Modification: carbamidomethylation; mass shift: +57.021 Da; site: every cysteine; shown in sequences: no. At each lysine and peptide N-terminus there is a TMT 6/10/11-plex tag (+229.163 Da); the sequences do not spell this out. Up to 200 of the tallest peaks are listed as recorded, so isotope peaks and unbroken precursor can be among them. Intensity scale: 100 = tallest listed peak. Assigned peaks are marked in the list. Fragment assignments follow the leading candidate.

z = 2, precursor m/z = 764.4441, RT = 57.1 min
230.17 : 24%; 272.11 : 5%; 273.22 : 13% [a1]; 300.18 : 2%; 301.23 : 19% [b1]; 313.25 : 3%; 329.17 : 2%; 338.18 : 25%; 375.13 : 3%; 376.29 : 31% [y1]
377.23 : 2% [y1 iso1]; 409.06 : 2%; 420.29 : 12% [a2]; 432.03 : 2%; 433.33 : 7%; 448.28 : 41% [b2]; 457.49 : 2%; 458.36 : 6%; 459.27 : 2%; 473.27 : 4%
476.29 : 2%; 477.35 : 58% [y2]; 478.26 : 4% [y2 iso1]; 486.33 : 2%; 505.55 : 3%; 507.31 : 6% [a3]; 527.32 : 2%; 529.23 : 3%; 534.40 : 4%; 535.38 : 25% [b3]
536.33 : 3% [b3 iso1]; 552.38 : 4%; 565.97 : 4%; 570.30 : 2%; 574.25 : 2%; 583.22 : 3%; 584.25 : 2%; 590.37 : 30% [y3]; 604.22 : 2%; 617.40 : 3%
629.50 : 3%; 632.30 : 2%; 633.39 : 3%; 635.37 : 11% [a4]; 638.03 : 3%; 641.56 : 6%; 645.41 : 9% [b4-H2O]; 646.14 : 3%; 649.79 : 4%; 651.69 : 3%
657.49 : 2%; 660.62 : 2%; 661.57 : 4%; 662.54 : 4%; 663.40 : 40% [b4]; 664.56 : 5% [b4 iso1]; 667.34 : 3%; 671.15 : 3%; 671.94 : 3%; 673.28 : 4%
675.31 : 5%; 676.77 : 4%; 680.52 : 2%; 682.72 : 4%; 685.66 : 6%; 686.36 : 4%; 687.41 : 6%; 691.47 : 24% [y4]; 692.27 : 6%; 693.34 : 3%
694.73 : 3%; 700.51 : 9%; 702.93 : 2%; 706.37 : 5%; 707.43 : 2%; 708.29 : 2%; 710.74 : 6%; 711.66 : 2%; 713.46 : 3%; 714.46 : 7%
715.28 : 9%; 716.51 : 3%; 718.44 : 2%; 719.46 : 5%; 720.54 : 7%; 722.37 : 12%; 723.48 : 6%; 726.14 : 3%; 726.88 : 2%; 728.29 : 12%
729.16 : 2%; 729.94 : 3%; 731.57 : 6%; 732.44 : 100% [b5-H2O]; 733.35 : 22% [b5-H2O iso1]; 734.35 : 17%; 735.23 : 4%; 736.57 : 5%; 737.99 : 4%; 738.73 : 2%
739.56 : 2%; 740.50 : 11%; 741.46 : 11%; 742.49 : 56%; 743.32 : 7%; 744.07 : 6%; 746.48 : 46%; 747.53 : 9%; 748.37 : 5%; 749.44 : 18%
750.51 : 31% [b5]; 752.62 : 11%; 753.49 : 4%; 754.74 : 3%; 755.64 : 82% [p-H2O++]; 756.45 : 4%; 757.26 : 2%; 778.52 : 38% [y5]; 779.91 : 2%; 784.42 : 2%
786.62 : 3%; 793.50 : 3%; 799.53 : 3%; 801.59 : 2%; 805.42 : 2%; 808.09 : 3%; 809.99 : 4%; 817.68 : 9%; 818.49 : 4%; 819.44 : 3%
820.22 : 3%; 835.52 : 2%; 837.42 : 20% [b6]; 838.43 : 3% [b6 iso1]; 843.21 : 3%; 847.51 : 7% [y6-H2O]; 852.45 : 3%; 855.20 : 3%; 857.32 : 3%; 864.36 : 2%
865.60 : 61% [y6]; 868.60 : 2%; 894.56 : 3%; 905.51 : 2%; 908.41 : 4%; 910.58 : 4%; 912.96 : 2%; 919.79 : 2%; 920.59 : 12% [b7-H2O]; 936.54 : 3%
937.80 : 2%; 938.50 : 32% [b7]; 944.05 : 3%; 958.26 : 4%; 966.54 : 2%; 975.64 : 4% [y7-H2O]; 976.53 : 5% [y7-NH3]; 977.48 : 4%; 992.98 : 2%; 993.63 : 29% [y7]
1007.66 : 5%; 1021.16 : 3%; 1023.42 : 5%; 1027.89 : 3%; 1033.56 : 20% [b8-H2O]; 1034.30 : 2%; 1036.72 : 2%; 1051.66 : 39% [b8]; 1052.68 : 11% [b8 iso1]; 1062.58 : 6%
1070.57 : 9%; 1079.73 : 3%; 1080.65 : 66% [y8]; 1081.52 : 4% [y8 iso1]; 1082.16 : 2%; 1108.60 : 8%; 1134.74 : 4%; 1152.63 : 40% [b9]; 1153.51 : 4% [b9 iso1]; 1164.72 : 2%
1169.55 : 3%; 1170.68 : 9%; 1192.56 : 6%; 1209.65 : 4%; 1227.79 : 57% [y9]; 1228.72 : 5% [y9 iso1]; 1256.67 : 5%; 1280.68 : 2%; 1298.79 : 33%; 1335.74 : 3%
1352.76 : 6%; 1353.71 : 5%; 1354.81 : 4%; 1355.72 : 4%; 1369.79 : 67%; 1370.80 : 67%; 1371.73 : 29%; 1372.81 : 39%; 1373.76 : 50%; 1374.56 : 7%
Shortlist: {"AFSQSSTLTK": "very high"}
Modifications: only the fixed ones | Elemental formula: C62[13C]8H116N14[15N]2O21 | Monoisotopic mass: 1526.8710 Da | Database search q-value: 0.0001 | Protein match: Zinc finger protein 430 (ZNF430, Q9H8G1) | Stretches of unproven order: none

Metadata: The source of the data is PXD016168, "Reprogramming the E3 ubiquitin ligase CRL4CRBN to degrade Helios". The sample material stems from Homo sapiens. Sample conditions: run type: fraction series; strain: Jurkat; material: cells; health: T-cell acute lymphoblastic leukemia cell line; time: 4 hours; tmt channels: vehicle (DMSO) x3, ALV1 1 µM, ALV2 1 µM; fraction: 8. The protease here was trypsin. Tandem mass spectra were obtained on Orbitrap Fusion Lumos by means of CID fragmentation. MS2 resolution: low (0.5 m/z tolerance).